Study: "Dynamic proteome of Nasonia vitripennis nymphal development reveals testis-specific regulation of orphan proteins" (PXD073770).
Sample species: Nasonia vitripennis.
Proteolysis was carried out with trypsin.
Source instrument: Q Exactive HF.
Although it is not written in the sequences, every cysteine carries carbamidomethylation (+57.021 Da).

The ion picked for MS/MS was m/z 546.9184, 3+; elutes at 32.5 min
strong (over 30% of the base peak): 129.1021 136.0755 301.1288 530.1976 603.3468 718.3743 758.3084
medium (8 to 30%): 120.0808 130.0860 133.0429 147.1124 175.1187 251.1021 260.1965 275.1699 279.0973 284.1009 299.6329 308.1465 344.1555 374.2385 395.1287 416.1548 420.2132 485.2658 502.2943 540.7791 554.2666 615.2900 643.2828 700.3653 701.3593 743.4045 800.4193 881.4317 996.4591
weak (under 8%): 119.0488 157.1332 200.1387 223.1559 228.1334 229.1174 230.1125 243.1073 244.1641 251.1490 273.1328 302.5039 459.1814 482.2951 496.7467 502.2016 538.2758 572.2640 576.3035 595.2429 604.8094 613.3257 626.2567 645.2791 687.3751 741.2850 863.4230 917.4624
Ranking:
  YHDNIDYDTQNIK [very strong, 99%]
PTMs: none; Chemical formula: C71H103N19O26; Precursor mass error: +0.7 ppm; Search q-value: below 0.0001; Protein: CUB domain-containing protein (100123346, A0A7M7G9Y2); Residues: 163-175; Protein's organism: Nasonia vitripennis
Fragment ions:
imm. Y 136.08
b(4) 530.20
y(1)-H2O 129.10
y(6) 718.37
b(6) 758.31
y(5) 603.35
b(2) 301.13
y(7) 881.43
b(5) 643.28
y(1) 147.11
internal-DY-CO 251.10
b(3) 416.15
y(6)-H2O 700.37
y(3) 374.24
internal-DY 279.10
y(4) 502.29
y(4)-NH3 485.27
y(1)-NH3 130.09
a(5) 615.29
y(8) 996.46
internal-TQN 344.16
y(2) 260.20
internal-TQ 230.11
a(4) 502.20
b(6)-NH3 741.29
y(7)-H2O 863.42
b(5)-NH3 626.26
internal-DTQN 459.18
internal-QN 243.11
internal-NI 228.13
internal-NI-CO 200.14
internal-ID 229.12
a(2) 273.13